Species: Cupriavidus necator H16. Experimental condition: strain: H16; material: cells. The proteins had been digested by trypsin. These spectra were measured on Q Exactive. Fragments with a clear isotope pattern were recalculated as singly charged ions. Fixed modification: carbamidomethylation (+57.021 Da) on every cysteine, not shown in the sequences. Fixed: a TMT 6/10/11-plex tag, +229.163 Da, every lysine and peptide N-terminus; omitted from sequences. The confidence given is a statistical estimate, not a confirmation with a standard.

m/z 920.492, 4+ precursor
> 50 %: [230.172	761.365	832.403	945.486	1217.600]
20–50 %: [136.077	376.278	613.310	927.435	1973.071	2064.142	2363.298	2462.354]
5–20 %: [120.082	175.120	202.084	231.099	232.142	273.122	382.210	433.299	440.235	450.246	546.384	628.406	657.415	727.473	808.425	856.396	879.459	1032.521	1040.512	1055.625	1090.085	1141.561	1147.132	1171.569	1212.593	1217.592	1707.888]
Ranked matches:
1. NSSQDAISNAVALDKPGVQIATLAQDYAFGR	0.99
PTMs: only the fixed ones; Monoisotopic mass: 3677.9419 Da; Matched intensity: 71%; Backbone bonds with an ion: 18 of 30; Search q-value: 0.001; Source protein: ABC transporter permease (H16_A2257, Q0K9G7); Neutral mass: 3677.939 Da; Order not shown by the fragments: N1-D5, N9-A10, A12-L13, P16-I20, Q25-D26, A28-F29
Assigned peaks: 120.08 -> imm(F), 136.08 -> imm(Y), 175.12 -> y1, 202.08 -> int(SN), 230.17 -> cleaved tag, 232.14 -> y2, 273.12 -> int(SNA), 382.21 -> int(PGVQ), 450.25 -> y4, 613.31 -> y5, 657.42 -> int(ALDK), 761.37 -> b5, 832.40 -> b6, 856.40 -> y7, 927.44 -> y8, 945.49 -> b7, 1032.52 -> b8, 1040.51 -> y9, 1090.09 -> y18(2+), 1141.56 -> y10, 1212.59 -> y11, 1217.59 -> b10, 1973.07 -> b15, 2064.14 -> y17, 2363.30 -> y20, 2462.35 -> y21